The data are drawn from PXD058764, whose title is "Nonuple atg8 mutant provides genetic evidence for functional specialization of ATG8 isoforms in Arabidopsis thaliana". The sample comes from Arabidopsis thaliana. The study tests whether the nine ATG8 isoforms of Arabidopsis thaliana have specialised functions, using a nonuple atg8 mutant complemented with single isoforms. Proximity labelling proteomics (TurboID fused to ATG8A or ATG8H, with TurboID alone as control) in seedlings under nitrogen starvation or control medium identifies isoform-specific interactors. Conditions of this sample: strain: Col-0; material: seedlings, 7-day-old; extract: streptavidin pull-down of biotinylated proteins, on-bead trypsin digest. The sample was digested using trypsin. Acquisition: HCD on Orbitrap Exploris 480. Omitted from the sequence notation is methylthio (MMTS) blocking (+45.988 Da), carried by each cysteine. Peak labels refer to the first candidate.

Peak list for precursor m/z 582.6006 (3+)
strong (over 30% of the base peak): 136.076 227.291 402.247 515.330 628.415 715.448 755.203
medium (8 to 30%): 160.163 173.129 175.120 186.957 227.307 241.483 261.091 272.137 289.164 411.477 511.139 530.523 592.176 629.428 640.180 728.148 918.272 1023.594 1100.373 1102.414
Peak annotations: imm. Y (136.076); y1 (175.120); b2 (261.091); y2-NH3 (272.137); y2 (289.164); y3 (402.247); b4 (511.139); y4 (515.330); int PCTED (592.176); y5 (628.415); b5 (640.180); y6 (715.448); b6 (755.203); b7 (918.272); b9-H2O (1100.373)
Best match: M(diox)PCTEDYLSLILNR
ID confidence: strong, 90%
Next best: none in contention
Modified residues: dioxidation on M1 | Molecular formula: C73H120N18O25S3 | Theoretical neutral mass: 1744.7834 Da | Cleavages seen: 11 of 13 | Order not fixed by the main ion series: M1-P2, C3-T4